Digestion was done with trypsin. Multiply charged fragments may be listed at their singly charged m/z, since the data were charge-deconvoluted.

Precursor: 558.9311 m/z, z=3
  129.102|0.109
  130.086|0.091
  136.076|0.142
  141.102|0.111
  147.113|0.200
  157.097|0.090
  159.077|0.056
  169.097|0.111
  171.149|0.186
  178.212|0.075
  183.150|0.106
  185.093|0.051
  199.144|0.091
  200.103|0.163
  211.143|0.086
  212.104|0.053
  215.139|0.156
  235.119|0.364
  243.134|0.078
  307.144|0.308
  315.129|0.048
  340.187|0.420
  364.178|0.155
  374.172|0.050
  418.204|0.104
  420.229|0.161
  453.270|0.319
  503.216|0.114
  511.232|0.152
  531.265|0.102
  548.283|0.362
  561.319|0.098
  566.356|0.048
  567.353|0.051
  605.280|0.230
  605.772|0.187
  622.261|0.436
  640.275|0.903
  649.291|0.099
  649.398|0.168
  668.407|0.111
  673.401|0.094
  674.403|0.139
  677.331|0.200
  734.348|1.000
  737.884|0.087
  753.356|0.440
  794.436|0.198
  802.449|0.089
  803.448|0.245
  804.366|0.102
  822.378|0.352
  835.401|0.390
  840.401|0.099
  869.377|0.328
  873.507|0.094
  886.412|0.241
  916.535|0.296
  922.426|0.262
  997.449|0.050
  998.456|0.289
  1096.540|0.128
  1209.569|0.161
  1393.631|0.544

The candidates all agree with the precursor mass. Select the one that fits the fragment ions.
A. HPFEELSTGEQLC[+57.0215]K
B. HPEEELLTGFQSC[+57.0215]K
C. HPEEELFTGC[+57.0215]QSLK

A, that is, HPFEELSTGEQLC[+57.0215]K.

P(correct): 99%
Fragment ions:
147.113 y1
307.144 y2
420.229 y3
548.283 y4
677.331 y5
734.348 y6
835.401 y7
418.204 y7++
922.426 y8
235.119 b2
511.232 b4
640.275 b5
753.356 b6
840.401 b7
998.456 b9
129.102 y1-H2O
130.086 y1-NH3
531.265 y4-NH3
364.178 b3-H2O
622.261 b5-H2O
822.378 b7-H2O
159.077 TG internal
215.139 EL-CO internal
243.134 EL internal
315.129 GEQ internal
374.172 PFE internal
503.216 PFEE internal